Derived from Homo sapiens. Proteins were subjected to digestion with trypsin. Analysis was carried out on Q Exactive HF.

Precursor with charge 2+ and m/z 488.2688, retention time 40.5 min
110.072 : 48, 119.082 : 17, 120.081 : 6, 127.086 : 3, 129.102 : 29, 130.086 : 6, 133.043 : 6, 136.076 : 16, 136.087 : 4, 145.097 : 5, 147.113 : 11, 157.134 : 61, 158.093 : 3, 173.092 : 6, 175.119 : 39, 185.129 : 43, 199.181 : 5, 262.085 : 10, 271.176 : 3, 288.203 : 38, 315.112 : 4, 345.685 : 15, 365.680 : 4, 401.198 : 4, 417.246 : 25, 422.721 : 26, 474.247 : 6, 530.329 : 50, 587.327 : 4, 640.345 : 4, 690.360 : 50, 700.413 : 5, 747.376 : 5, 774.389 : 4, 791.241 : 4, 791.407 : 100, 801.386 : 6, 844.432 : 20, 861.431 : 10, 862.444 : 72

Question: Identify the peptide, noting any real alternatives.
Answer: IATC(cam)LELR (very high)

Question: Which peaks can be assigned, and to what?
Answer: 133.04 imm. C(cam) | 145.10 internal AT-CO | 157.13 a2 | 158.09 y1-NH3 | 173.09 internal AT | 175.12 y1 | 185.13 b2 | 262.09 internal TC(cam) | 271.18 y2-NH3 | 288.20 y2 | 345.69 y5^2 | 417.25 y3 | 422.72 y7-H2O^2 | 530.33 y4 | 690.36 y5 | 791.41 y6 | 844.43 y7-H2O | 862.44 y7

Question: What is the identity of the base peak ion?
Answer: mz=791.407; ion=y6; description=the last 6 residues (TCLELR), charge 1+

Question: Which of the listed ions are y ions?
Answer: y1, y2, y3, y4, y5, y6 and y7.